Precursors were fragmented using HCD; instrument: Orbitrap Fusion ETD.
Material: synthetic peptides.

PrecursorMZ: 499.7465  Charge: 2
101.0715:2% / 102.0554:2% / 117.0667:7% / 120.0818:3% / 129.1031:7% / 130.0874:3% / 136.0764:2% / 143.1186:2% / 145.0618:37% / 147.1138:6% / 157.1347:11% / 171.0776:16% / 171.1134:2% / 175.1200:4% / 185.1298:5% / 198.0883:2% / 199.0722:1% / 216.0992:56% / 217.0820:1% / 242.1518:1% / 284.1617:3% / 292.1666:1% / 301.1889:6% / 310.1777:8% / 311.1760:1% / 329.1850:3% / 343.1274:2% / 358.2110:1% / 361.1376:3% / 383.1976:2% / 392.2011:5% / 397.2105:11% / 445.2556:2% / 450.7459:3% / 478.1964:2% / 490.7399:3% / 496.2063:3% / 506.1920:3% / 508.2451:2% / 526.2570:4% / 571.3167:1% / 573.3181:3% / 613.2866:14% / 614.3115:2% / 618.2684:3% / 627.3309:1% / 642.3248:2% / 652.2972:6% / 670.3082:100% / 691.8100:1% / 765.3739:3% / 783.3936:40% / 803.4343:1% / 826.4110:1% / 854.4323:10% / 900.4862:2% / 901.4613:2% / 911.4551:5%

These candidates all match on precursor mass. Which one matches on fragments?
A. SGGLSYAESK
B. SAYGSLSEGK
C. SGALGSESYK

Answer: C
Per candidate, the matched b and y ions number 4 for A, 2 for B and 13 for C.

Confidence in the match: 0.99
Fragment assignments: 147.1138 (y(1) +K); 310.1777 (y(2) +Y); 397.2105 (y(3) +S); 526.2570 (y(4) +E); 613.2866 (y(5) +S); 670.3082 (y(6) +G); 783.3936 (y(7) +L); 392.2011 (y(7)++); 854.4323 (y(8) +A); 911.4551 (y(9) +G); 145.0618 (b(2) +SG); 216.0992 (b(3) +A); 329.1850 (b(4) +L); 129.1031 (y(1)-H2O); 130.0874 (y(1)-NH3); 292.1666 (y(2)-H2O); 508.2451 (y(4)-H2O); 652.2972 (y(6)-H2O); 383.1976 (y(7)-H2O++); 198.0883 (b(3)-H2O); 311.1760 (b(4)-H2O); 117.0667 (a(2)); 301.1889 (a(4)); 490.7399 (prec-H2O++); 143.1186 (internal LG-CO); 157.1347 (internal AL-CO); 171.1134 (internal LG); 185.1298 (internal AL); 199.0722 (internal SE-H2O); 217.0820 (internal SE); 242.1518 (internal GAL); 361.1376 (internal GSES); 102.0554 (Imm-E); 136.0764 (Imm-Y)